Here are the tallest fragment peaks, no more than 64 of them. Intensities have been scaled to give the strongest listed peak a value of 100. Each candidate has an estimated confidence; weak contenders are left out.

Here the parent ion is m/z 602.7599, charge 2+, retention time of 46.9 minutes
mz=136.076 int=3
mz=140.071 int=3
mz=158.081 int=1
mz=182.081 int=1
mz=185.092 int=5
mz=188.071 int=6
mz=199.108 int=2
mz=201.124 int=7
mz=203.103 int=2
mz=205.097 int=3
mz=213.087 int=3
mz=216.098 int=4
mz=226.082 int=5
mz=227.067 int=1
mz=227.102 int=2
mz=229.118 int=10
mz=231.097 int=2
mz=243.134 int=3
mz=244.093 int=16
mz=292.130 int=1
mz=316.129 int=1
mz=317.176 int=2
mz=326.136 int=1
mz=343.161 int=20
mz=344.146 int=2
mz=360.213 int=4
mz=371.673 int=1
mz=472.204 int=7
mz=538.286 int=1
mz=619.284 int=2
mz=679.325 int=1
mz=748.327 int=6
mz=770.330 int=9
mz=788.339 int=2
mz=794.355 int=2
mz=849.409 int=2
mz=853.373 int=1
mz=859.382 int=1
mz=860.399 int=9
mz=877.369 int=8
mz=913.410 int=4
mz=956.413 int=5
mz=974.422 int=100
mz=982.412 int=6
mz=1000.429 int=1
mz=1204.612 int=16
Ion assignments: 205.097: y1+ +W, 619.284: y4+ +REE, 748.327: y5+ +E, 877.369: y6+ +E, 974.422: y7+ +P, 231.097: b2+ +ET, 371.673: b6++, 1000.429: b8+ +EE, 316.129: y2-H2O+, 956.413: y7-H2O+, 213.087: b2-H2O+, 853.373: b7-H2O+, 982.412: b8-H2O+, 203.103: a2+, 199.108: int TP, 227.102: int PE, 770.330: int PEEREE
Best candidate: ETPEEREEW, 99%
Calculated monoisotopic mass: 1203.5044 Da; Explained intensity: 52%; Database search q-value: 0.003; Protein match: RAC-alpha serine/threonine-protein kinase (AKT1, P31749); Organism: Homo sapiens; Neutral mass: 1203.505 Da; Residues whose order the peaks leave open: E1-T2

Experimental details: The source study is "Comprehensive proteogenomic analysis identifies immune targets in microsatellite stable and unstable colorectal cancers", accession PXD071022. Organism of origin: Homo sapiens. Experimental condition: material: primary tumor tissue (large intestine); clinical group: colorectal adenocarcinoma; extract: HLA class I peptides (W6/32 immunoprecipitation). The peptides were measured without protease digestion. Acquisition was done on Orbitrap Ascend.